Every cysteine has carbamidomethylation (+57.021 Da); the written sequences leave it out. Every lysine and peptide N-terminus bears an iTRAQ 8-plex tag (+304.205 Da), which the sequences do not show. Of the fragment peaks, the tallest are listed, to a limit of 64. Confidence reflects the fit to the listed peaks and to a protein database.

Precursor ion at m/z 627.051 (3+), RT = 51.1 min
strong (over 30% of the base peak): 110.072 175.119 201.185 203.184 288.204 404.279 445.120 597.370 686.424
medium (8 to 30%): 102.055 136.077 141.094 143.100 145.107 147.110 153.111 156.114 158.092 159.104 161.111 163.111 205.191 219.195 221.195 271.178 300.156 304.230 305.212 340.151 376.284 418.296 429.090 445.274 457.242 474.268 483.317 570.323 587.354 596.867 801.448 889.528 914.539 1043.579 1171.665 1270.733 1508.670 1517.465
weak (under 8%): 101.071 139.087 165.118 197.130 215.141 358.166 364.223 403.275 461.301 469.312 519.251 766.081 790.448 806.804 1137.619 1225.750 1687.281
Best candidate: VKELDVLGELR
Certainty: firm, 99%
Elemental formula: C70[13C]14H147N21[15N]2O24
Share of listed intensity explained: 45%
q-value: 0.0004
Source protein: Golgin B1 (Golgb1, G3V6A8)
Location: 745-755
Neutral mass: 1878.131 Da
Peak labels:
175.119,y1 +R
288.204,y2 +L
474.268,y4 +GE
587.354,y5 +L
686.424,y6 +V
801.448,y7 +D
914.539,y8 +L
1043.579,y9 +E
404.279,b1 +V
483.317,b3²⁺ +KE
597.370,b5²⁺ +LD
158.092,y1-NH3
271.178,y2-NH3
457.242,y4-NH3
570.323,y5-NH3
376.284,a1
300.156,internal LGE
340.151,internal ELD-H2O
358.166,internal ELD
102.055,immonium E
305.212,tag ion

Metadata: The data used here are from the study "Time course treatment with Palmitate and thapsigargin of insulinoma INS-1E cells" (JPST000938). Material from Rattus rattus was analysed. Sample details: material: INS-1E insulinoma cells; strain: INS-1E. Proteolytic enzyme: trypsin. Fragmentation by HCD; spectra measured on LTQ Orbitrap Velos.